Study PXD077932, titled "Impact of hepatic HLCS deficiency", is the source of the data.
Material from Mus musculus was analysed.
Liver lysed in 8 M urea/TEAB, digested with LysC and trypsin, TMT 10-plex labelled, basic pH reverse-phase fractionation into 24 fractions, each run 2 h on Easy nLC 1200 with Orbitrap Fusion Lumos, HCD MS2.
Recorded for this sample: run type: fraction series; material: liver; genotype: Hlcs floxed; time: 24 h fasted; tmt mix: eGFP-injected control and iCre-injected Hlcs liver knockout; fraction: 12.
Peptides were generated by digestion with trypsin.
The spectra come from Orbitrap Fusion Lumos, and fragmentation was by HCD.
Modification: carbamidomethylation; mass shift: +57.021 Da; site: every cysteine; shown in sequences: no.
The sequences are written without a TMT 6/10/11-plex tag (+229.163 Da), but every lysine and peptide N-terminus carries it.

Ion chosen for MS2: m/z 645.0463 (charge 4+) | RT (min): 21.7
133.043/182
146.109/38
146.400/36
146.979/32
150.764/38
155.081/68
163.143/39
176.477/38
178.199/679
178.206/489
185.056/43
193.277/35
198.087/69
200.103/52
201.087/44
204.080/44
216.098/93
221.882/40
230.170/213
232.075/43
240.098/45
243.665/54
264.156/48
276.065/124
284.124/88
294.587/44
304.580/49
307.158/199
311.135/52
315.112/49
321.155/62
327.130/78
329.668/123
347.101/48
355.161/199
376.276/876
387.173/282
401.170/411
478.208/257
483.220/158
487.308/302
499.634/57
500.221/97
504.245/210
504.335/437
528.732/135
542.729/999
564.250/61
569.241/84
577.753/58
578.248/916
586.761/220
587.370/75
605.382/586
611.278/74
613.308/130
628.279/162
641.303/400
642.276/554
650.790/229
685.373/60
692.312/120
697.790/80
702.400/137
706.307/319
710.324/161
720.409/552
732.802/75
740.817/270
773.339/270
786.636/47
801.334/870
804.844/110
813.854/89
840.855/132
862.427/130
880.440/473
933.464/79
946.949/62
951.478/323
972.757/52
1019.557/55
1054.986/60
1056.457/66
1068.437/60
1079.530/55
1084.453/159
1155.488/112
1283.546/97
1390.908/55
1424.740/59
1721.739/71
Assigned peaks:
m/z 133.04: immonium C(cam)
m/z 155.08: internal PG
m/z 198.09: internal QS-H2O
m/z 200.10: internal AQ
m/z 201.09: internal EA
m/z 204.08: internal AC-CO
m/z 216.10: internal QS
m/z 230.17: tag ion
m/z 232.08: internal AC
m/z 276.07: internal CD
m/z 284.12: internal PGE
m/z 315.11: internal CPG
m/z 321.16: b4^2+
m/z 347.10: internal ACD
m/z 355.16: internal PGEA
m/z 376.28: y1
m/z 401.17: b5^2+
m/z 478.21: b7^2+
m/z 483.22: internal PGEAQ
m/z 487.31: y2-NH3
m/z 504.25: b3
m/z 504.34: y2
m/z 542.73: b8^2+
m/z 569.24: b9-H2O^2+
m/z 578.25: b9^2+
m/z 587.37: y3-H2O
m/z 605.38: y3
m/z 611.28: internal PGEAQQ
m/z 613.31: a4
m/z 641.30: b4
m/z 642.28: b10^2+
m/z 697.79: b11-NH3^2+
m/z 702.40: y4-H2O
m/z 706.31: b11^2+
m/z 720.41: y4
m/z 740.82: b12-H2O^2+
m/z 773.34: a5
m/z 801.33: b5
m/z 804.84: b13-H2O^2+
m/z 813.85: b13^2+
m/z 840.86: b14-NH3^2+
m/z 862.43: y5-H2O
m/z 880.44: y5
m/z 933.46: y6-H2O
m/z 951.48: y6
m/z 1056.46: a8
m/z 1079.53: y7
m/z 1084.45: b8
m/z 1155.49: b9
m/z 1283.55: b10
Possible sequences:
1) CGGHCPGEAQQSQACDTQK | very high, 99%
Calculated monoisotopic mass: 2576.1572 Da; Share of listed intensity explained: 73%; Cleavages seen: 15 of 18; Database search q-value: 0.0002; Protein: Properdin (Cfp, P11680); Neutral mass: 2576.156 Da